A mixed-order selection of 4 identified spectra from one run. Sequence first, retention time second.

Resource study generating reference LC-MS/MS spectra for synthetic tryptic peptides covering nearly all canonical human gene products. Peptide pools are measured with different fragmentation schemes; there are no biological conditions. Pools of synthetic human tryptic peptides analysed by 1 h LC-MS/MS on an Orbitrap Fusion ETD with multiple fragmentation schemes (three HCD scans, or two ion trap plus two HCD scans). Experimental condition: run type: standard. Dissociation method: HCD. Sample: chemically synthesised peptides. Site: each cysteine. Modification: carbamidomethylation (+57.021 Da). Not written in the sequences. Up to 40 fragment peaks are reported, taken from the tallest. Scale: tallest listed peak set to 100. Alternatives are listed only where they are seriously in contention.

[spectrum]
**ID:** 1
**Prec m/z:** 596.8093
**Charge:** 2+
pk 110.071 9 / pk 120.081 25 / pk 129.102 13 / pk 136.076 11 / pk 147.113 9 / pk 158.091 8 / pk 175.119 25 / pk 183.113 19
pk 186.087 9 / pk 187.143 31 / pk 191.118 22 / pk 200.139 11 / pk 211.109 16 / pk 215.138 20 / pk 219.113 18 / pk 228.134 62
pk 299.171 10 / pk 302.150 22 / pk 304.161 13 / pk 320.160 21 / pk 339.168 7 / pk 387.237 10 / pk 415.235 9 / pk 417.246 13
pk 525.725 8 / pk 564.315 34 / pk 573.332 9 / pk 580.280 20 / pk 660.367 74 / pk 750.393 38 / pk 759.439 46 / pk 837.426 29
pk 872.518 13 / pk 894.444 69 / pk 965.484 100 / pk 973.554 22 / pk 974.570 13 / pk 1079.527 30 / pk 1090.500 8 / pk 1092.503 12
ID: LNAGSWFLER 0.99
Peaks accounted for: immonium F at 120.08, y1-NH3 at 158.09, y1 at 175.12, int. NA at 186.09, a2 at 200.14, b2-NH3 at 211.11, b2 at 228.13, b3 at 299.17, y2 at 304.16, b4-NH3 at 339.17, y3 at 417.25, y4 at 564.32, y5 at 750.39, y6 at 837.43, y7 at 894.44, y8 at 965.48, y9 at 1079.53
RT: 45.1 min

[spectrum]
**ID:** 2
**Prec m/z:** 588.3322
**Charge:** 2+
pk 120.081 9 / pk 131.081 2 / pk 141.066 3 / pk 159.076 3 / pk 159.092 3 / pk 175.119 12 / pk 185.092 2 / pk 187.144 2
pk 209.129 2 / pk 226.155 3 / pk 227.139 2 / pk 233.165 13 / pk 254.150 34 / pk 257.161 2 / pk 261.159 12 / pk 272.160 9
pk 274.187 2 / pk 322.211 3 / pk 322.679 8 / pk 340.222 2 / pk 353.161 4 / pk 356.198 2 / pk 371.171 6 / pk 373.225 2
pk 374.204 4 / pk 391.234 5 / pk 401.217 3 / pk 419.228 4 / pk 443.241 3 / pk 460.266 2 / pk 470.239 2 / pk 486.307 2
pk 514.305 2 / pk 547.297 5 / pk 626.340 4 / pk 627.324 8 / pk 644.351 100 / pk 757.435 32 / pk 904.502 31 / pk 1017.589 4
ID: GTLFLPSWVR 0.99
Peaks accounted for: immonium F at 120.08, a2 at 131.08, b2-H2O at 141.07, b2 at 159.08, immonium W at 159.09, y1 at 175.12, int. PS at 185.09, int. LF-CO at 233.17, b3-H2O at 254.15, y2-NH3 at 257.16, int. LF at 261.16, b3 at 272.16, y2 at 274.19, y5 2+ at 322.68, int. PSW-H2O at 353.16, int. PSW at 371.17, a4 at 391.23, b4-H2O at 401.22, b4 at 419.23, y3-NH3 at 443.24, y3 at 460.27, int. PSWV at 470.24, b5-H2O at 514.31, y4 at 547.30, y5-H2O at 626.34, y5-NH3 at 627.32, y5 at 644.35, y6 at 757.44, y7 at 904.50, y8 at 1017.59
RT: 51.8 min

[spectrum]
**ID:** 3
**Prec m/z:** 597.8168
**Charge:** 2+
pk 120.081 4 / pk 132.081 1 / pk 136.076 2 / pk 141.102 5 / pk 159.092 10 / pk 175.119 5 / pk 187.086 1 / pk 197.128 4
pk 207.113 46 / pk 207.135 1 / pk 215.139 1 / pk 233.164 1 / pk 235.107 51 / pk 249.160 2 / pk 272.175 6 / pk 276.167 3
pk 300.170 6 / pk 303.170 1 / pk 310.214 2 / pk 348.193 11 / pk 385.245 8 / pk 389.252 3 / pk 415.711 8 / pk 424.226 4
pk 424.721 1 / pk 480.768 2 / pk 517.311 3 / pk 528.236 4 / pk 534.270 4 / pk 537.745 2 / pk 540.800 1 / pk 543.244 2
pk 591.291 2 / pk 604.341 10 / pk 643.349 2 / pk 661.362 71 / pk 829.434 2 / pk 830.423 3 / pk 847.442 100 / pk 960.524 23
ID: SFIWGSQLTR 0.99
Peaks accounted for: immonium F at 120.08, immonium W at 159.09, y1 at 175.12, int. LT-H2O at 197.13, a2 at 207.11, int. LT at 215.14, b2 at 235.11, int. IW-CO at 272.18, y2 at 276.17, int. IW at 300.17, b3 at 348.19, y3 at 389.25, y7-NH3 2+ at 415.71, y7 2+ at 424.23, y8 2+ at 480.77, y4 at 517.31, b4 at 534.27, b5 at 591.29, y5 at 604.34, y6-H2O at 643.35, y6 at 661.36, y7-H2O at 829.43, y7-NH3 at 830.42, y7 at 847.44, y8 at 960.52
RT: 43.2 min

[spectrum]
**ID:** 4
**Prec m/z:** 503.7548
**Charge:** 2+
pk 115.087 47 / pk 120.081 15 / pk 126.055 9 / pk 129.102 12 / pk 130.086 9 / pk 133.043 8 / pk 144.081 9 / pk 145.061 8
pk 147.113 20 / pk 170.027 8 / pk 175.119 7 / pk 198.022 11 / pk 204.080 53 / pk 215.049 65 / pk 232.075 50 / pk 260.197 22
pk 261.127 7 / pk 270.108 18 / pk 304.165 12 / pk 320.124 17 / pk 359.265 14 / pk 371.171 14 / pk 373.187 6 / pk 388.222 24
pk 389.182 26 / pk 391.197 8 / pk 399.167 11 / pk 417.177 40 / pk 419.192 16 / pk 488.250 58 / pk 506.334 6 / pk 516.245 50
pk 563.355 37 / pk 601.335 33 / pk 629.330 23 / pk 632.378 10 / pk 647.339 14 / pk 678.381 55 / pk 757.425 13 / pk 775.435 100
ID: ACPDGFVLK 0.99
Peaks accounted for: immonium F at 120.08, y1-H2O at 129.10, y1-NH3 at 130.09, immonium C(cam) at 133.04, y1 at 147.11, a2 at 204.08, b2 at 232.08, y2 at 260.20, int. PDG at 270.11, int. GFV at 304.17, int. DGF at 320.12, y3 at 359.27, y7 2+ at 388.22, int. PDGF at 417.18, int. DGFV at 419.19, y4 at 506.33, int. PDGFV at 516.25, y5 at 563.36, int. PDGFVL at 629.33, y6 at 678.38, y7-H2O at 757.43, y7 at 775.44
RT: 32.5 min